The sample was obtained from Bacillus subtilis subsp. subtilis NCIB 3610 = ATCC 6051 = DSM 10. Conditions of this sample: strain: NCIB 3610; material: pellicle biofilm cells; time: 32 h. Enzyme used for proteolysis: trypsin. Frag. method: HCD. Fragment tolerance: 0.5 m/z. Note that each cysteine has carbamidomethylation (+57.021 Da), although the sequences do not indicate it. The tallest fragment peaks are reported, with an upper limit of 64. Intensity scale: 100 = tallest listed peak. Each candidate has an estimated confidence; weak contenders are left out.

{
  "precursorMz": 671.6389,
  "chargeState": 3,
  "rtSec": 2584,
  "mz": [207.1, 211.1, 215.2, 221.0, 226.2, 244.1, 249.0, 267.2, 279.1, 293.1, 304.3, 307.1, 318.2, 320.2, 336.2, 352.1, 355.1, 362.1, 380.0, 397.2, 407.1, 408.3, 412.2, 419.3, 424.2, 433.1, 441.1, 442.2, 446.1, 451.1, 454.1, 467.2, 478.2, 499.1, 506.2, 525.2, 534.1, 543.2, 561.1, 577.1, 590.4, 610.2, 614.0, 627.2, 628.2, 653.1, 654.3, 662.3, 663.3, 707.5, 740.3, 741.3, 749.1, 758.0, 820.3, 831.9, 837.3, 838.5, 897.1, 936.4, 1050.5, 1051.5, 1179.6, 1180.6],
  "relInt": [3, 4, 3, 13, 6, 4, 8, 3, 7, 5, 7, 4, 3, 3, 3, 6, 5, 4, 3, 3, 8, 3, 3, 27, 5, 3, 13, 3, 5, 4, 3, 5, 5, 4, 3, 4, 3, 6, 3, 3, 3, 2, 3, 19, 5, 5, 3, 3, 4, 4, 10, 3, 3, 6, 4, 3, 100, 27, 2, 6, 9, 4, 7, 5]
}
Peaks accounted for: y3 441.1, y4 627.2, y5 740.3, y6 837.3, y6 2+ 419.3, y7 936.4, y8 1050.5, y9 1179.6, y9 2+ 590.4, b2 221.0, b3 352.1, b4 499.1, y4-NH3 610.2, y6-NH3 820.3, b6-H2O 653.1, y3 M+1 442.2, y5 M+1 741.3, y8 M+1 1051.5, y9 M+1 1180.6
Top candidate: GYMM[Oxidation]TAYENVPLWHER
Probability correct: 0.85
Next best: GYM[Oxidation]MTAYENVPLWHER [0.10]
Molecular formula: C90H129N23O26S2
Calculated monoisotopic mass: 2011.8921 Da
Mass error: +1.4 ppm
Intensity explained: 55%
Bond coverage: 10 of 15
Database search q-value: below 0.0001
Source protein: Adenylosuccinate lyase (purB, P12047)
Protein's organism: Bacillus subtilis
Precursor neutral mass: 2011.895 Da